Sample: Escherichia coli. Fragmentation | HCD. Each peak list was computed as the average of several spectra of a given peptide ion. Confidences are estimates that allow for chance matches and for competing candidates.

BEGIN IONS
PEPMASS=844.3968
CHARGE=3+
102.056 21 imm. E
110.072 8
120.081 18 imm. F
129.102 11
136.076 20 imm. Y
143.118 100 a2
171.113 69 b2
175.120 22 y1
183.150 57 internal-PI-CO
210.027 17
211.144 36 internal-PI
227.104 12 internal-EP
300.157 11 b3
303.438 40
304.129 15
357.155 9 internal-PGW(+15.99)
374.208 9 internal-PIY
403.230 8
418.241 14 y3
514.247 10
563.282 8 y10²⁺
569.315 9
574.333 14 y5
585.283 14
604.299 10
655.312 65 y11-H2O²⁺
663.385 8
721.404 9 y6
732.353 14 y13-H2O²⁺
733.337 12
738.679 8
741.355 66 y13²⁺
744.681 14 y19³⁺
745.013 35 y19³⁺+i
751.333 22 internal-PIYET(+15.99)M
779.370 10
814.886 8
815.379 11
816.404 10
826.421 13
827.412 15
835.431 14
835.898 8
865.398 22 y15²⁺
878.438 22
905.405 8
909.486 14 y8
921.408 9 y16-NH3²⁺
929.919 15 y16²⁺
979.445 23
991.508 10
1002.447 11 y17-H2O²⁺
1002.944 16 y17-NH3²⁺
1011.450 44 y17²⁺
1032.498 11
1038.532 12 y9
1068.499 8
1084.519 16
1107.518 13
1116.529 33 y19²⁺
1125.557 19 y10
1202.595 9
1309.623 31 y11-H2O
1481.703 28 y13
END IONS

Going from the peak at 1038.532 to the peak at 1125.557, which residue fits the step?
The observed gap, 87.025, agrees with the residue mass of serine (S), 87.032.

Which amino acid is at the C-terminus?
R, arginine.

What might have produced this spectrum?
GLEPIYET(+15.99)MPGW(+15.99)SESTFGVKDR, high, 95%